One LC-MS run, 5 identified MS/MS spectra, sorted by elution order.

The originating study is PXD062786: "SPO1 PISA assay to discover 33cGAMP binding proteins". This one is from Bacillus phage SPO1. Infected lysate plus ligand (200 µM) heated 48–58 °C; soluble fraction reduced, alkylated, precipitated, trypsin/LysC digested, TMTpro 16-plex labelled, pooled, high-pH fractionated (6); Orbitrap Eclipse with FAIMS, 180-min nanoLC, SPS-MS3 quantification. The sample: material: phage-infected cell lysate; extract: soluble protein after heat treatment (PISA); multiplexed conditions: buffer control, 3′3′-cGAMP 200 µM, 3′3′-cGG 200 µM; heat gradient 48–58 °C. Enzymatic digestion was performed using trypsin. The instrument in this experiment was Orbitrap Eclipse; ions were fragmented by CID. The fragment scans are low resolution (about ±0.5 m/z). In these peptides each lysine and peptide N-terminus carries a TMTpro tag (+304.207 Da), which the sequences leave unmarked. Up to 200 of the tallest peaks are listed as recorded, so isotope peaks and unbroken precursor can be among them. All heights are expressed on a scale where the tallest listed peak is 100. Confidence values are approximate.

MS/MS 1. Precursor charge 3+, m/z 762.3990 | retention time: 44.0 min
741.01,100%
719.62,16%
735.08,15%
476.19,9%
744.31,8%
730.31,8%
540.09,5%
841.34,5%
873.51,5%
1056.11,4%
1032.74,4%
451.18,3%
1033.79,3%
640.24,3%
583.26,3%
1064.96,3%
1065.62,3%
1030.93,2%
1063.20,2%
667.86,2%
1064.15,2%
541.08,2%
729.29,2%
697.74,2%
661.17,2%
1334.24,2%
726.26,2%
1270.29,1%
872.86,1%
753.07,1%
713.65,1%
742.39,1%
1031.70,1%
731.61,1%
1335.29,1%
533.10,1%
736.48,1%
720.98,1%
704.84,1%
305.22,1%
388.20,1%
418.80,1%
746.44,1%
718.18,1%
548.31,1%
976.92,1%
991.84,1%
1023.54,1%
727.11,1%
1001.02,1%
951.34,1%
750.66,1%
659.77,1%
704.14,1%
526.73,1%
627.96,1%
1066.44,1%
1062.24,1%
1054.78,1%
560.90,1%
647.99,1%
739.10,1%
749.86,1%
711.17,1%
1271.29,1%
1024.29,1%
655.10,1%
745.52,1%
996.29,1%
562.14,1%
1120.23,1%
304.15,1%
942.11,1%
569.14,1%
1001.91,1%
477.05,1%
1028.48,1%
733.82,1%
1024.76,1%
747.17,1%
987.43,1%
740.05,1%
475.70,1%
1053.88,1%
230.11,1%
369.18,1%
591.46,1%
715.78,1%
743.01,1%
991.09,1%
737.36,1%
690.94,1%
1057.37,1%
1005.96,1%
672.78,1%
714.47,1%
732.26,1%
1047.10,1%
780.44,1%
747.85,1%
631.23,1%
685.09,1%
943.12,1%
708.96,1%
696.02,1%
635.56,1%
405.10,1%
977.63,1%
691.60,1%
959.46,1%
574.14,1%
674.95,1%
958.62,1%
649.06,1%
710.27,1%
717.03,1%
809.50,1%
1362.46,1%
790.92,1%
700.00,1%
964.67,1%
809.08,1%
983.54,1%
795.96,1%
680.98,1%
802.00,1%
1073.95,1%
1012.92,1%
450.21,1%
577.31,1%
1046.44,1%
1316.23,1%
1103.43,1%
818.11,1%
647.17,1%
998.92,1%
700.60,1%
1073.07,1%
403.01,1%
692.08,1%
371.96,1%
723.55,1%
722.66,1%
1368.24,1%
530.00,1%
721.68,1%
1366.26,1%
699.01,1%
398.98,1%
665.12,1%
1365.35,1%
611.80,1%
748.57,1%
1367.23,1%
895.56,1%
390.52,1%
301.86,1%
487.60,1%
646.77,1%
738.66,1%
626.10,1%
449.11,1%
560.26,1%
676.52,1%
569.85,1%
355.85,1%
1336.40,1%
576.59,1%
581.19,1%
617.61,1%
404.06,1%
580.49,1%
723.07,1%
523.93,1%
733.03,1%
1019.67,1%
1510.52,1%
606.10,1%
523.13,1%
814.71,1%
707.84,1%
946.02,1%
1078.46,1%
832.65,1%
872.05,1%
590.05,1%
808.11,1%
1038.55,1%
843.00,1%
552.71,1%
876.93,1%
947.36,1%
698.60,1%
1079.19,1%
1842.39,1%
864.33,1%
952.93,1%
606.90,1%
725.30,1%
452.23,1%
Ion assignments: y4 at 540.09, y11 2+ at 667.86, b3 2+ +KVD at 476.19, b5 2+ +TL at 583.26, b6 2+ +N at 640.24, b10 2+ at 873.51, b13 2+ +HVE at 1056.11, y4 iso1 at 541.08
Match: KVDTLNGM(+15.99)M(+15.99)DHVER
Confidence in the match: good

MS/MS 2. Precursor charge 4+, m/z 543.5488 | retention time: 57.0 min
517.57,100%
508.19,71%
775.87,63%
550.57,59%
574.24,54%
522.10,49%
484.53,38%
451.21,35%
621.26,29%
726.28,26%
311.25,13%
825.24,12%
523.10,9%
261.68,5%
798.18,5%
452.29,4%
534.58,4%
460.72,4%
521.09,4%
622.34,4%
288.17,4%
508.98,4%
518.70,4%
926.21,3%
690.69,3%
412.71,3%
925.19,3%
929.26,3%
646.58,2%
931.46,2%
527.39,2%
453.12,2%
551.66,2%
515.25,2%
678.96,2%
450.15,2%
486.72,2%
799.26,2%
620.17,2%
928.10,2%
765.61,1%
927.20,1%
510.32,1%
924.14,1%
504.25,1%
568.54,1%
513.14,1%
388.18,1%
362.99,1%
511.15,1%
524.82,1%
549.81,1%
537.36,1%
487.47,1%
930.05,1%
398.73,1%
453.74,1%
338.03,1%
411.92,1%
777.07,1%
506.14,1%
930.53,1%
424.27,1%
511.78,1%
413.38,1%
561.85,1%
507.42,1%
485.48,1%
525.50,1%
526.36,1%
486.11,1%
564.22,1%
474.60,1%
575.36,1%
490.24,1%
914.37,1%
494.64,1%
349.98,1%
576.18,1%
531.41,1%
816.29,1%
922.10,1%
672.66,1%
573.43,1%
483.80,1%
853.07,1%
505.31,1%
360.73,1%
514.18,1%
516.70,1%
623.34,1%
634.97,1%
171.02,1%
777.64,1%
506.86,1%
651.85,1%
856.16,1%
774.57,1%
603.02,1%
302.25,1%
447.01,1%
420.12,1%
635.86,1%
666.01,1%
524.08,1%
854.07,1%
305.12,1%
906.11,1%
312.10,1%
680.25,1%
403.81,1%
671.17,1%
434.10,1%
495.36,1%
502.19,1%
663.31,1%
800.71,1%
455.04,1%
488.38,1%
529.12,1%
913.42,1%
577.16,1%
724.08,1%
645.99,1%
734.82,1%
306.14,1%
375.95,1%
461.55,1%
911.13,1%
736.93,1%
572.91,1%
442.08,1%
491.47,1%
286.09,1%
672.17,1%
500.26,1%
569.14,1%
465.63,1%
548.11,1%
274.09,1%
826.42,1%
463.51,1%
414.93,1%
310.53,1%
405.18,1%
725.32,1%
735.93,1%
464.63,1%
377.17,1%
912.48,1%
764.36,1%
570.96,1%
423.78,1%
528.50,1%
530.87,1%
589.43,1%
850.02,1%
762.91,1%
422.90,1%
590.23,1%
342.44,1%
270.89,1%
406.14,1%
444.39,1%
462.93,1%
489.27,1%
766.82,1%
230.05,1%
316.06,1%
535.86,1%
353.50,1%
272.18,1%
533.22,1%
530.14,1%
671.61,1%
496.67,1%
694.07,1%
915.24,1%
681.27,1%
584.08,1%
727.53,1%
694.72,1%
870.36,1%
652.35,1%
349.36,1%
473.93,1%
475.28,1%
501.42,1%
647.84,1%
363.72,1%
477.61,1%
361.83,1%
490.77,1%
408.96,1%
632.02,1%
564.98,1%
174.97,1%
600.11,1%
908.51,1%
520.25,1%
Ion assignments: y1 +K at 451.21, y2 +A at 522.10, y2 2+ at 261.68, y3 +V at 621.26, y3 2+ at 311.25, b9 2+ at 690.69, b10 2+ +A at 726.28, b10 3+ at 484.53, b11 2+ +V at 775.87, b11 3+ at 517.57, b12 2+ +V at 825.24, b12 3+ at 550.57, y1 iso1 at 452.29, y2 iso1 at 523.10, y3 iso1 at 622.34
Match: HEIEGHEPM(+15.99)AVVAK
Confidence in the match: firm

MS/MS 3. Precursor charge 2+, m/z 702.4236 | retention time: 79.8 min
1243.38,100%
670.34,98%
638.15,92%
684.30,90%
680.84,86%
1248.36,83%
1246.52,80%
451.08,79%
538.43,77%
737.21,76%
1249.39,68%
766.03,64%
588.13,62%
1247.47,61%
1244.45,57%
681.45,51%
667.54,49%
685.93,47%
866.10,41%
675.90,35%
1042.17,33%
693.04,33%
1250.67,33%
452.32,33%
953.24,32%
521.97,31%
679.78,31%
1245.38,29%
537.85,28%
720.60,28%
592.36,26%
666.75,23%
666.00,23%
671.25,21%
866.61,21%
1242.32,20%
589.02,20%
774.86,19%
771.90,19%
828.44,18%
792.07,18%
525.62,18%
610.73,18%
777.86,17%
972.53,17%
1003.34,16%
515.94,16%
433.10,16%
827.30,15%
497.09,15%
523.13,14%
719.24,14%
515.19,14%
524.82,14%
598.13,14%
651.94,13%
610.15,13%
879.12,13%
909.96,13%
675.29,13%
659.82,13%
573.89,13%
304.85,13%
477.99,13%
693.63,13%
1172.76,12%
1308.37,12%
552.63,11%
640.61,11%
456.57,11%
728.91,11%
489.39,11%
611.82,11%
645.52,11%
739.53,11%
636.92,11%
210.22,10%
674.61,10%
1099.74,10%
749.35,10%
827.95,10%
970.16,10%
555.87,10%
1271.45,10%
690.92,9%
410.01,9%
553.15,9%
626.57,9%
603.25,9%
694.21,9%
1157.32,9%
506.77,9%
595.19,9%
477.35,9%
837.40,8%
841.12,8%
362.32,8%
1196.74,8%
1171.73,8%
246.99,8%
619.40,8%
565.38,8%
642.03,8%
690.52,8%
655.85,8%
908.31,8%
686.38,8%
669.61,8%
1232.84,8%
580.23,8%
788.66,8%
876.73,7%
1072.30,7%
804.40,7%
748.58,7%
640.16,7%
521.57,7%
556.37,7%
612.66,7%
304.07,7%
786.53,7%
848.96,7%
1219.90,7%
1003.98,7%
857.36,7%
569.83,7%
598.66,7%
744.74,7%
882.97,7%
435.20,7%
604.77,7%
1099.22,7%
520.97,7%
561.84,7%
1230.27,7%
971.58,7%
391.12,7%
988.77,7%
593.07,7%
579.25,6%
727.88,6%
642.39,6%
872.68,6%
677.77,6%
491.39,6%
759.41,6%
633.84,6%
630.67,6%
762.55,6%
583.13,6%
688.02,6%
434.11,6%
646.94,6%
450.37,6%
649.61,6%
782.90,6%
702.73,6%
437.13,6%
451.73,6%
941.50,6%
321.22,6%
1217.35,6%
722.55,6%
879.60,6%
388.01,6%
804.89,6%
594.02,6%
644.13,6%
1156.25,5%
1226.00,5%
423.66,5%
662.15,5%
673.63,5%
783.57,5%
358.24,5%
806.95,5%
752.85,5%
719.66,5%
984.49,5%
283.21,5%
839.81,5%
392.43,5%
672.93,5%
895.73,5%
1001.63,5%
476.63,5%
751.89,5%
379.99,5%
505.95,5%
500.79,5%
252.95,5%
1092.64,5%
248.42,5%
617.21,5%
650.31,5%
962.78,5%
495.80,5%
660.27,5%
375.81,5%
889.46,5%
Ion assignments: y1 +K at 451.08, y4 +VES at 766.03, y6 +YI at 1042.17, y6 2+ at 521.97, b3 +GYI at 638.15, b4 +V at 737.21, b5 +E at 866.10, b6 +S at 953.24, y1-H2O at 433.10, b4-H2O at 719.24, a2 at 497.09, a3 at 610.15, precursor-H2O 2+ at 693.04
Match: GYIVESK
Confidence in the match: firm

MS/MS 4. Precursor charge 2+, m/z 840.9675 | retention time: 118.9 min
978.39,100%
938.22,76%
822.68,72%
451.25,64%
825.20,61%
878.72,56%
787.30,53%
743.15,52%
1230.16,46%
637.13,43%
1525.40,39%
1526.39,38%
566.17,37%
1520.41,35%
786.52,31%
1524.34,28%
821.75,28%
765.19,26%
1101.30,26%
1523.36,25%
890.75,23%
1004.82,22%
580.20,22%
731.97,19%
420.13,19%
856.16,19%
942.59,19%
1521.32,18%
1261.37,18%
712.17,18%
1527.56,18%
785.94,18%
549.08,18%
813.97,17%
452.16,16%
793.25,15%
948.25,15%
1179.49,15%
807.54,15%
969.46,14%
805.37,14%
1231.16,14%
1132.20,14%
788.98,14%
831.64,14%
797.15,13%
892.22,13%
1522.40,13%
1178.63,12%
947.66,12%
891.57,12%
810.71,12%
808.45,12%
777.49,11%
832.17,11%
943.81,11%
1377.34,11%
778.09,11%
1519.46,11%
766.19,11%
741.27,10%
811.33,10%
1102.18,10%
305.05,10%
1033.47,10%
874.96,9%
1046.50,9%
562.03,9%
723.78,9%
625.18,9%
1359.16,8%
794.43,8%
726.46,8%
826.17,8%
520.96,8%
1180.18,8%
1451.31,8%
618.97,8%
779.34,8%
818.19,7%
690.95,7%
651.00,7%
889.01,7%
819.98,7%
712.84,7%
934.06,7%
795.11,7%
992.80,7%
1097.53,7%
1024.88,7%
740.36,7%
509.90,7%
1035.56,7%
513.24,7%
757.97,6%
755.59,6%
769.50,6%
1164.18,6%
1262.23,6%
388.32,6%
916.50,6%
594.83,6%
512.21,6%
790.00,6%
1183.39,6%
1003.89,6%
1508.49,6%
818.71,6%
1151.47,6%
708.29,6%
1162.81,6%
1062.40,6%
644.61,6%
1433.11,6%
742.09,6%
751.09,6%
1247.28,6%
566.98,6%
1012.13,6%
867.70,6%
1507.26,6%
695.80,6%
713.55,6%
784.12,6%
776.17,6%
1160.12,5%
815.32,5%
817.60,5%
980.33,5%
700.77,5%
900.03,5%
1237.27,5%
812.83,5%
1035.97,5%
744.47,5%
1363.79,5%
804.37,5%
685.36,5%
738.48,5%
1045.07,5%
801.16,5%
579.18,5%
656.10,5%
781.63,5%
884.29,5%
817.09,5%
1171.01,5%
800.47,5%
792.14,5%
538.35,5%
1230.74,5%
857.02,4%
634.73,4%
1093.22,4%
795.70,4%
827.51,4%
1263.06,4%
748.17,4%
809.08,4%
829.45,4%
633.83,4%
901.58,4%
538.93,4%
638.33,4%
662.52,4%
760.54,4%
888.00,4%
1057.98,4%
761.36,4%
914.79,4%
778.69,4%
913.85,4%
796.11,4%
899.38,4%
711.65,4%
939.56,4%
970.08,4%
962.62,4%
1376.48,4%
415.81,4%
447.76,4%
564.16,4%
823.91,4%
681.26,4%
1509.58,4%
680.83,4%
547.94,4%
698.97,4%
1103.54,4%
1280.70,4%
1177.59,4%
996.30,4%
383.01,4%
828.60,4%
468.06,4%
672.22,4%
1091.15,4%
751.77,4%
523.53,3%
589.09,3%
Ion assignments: y1 +K at 451.25, y2 +E at 580.20, y3 +Y at 743.15, y4 +I at 856.16, y5 +L at 969.46, y6 +Y at 1132.20, y7 +E at 1261.37, b1 +D at 420.13, b2 +E at 549.08, b3 +Y at 712.17, b4 +L at 825.20, b5 +I at 938.22, b6 +Y at 1101.30, b7 +E at 1230.16, precursor-H2O 2+ at 831.64, y1 iso1 at 452.16, b4 iso1 at 826.17, y4 iso1 at 857.02, b6 iso1 at 1102.18, y7 iso1 at 1262.23
Match: DEYLIYEK
Confidence in the match: firm

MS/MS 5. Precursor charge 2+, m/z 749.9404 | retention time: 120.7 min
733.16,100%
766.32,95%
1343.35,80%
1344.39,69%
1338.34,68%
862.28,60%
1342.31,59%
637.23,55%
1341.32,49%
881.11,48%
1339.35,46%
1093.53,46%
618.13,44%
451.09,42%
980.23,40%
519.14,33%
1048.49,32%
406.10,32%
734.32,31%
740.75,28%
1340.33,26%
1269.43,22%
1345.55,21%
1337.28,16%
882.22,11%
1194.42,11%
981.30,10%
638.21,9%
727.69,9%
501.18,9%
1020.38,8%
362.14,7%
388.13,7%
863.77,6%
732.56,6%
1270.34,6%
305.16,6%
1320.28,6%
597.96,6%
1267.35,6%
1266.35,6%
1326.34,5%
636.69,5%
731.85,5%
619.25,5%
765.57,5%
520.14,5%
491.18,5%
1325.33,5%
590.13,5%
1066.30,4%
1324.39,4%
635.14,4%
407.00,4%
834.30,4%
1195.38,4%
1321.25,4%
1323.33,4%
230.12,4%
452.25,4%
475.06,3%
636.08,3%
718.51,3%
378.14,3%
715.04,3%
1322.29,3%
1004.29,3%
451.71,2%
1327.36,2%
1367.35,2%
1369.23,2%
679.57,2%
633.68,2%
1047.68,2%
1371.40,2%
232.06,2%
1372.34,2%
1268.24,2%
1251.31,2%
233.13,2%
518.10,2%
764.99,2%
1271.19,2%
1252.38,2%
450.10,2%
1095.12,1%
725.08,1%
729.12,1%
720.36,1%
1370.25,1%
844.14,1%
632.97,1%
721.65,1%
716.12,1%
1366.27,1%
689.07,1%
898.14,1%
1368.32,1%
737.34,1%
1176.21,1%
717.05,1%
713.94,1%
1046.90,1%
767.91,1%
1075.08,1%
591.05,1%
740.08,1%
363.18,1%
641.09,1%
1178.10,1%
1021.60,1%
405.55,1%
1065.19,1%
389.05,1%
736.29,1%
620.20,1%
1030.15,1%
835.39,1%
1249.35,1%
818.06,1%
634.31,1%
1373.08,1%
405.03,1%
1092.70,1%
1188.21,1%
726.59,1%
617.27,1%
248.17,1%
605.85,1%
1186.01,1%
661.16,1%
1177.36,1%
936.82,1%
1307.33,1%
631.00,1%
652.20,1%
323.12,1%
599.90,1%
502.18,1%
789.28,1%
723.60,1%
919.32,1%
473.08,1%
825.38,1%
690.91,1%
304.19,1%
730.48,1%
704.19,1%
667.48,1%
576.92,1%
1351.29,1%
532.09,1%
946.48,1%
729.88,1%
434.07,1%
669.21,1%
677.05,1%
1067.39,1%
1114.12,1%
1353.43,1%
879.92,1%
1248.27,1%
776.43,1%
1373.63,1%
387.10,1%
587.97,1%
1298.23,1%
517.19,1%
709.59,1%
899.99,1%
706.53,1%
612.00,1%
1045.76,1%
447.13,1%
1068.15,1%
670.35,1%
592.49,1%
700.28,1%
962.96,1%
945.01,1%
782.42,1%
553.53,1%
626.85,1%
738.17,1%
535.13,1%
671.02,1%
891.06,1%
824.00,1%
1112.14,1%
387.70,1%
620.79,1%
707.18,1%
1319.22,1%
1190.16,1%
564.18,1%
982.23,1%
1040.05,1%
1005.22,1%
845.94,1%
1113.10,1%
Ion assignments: y1 +K at 451.09, y2 +W at 637.23, y3 +E at 766.32, y4 +D at 881.11, y5 +V at 980.23, y6 +I at 1093.53, b1 +T at 406.10, b2 +I at 519.14, b3 +V at 618.13, b4 +D at 733.16, b5 +E at 862.28, b6 +W at 1048.49, b2-H2O at 501.18, a1 at 378.14, a2 at 491.18, a3 at 590.13, a5 at 834.30, a6 at 1020.38, precursor-H2O 2+ at 740.75, b1 iso1 at 407.00, b2-H2O iso1 at 502.18, b2 iso1 at 520.14, y2 iso1 at 638.21, b4 iso1 at 734.32, y4 iso1 at 882.22, y5 iso1 at 981.30
Match: TIVDEWK
Confidence in the match: firm